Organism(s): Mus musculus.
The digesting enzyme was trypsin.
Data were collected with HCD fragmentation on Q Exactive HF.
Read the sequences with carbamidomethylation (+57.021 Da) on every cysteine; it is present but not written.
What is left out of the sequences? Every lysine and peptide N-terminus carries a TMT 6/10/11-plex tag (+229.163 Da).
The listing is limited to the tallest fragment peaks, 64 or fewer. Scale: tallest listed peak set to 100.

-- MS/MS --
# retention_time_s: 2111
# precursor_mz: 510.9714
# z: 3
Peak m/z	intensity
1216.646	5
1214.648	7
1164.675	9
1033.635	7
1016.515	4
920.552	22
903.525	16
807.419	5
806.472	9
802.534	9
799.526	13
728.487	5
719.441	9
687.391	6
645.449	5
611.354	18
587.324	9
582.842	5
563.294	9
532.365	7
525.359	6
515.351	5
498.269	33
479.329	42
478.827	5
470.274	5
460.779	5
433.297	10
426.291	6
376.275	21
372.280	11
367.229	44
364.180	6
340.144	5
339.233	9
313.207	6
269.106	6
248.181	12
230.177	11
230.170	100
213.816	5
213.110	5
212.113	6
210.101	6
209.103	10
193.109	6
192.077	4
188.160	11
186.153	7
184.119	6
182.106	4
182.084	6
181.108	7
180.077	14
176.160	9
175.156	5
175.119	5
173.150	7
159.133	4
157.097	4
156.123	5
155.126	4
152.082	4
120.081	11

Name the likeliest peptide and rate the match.
HMLPSGFRK
How sure: very strong, 98%
Competing matches: none

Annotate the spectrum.
120.08 immonium F, 184.12 b(1) 2+, 230.17 intact tag, 339.23 a(1), 367.23 b(1), 376.28 y(1), 460.78 y(6) 2+, 470.27 a(2), 498.27 b(2), 515.35 y(2)-NH3, 582.84 y(8) 2+, 611.35 b(3), 719.44 y(4)-NH3, 806.47 y(5)-NH3, 903.53 y(6)-NH3, 920.55 y(6), 1033.64 y(7), 1164.68 y(8)